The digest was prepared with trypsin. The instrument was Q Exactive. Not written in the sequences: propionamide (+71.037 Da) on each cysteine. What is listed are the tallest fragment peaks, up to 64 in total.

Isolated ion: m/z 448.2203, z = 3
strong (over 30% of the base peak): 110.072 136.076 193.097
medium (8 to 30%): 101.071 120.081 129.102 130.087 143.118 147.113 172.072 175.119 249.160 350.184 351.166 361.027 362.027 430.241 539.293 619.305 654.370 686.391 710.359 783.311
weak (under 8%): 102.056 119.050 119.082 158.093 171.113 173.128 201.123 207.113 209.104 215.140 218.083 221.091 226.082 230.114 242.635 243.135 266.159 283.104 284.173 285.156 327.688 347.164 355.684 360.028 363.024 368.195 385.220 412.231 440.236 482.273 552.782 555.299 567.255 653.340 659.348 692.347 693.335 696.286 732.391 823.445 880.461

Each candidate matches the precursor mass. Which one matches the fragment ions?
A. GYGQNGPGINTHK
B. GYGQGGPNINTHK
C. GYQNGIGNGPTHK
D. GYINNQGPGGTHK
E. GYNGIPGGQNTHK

Result: C, GYQNGIGNGPTHK. For the b and y ions, the match counts are 6 for A, 7 for B, 12 for C, 5 for D and 4 for E.

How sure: near certain, 99%
Fragment matches: immonium Q 101.071; immonium H 110.072; y1-18 129.102; y1-17 130.087; immonium Y 136.076; internal GI-28 143.118; y1 147.113; internal GI 171.113; internal NG 172.072; a2 193.097; b2 221.091; y2 284.173; internal NGI 285.156; y7-17^2 347.164; y7^2 355.684; y3-17 368.195; y3 385.220; y8^2 412.231; y4 482.273; y5 539.293; y11-18^2 552.782; y6 653.340; y7-18 692.347; y7-17 693.335; y7 710.359; y8 823.445; y9 880.461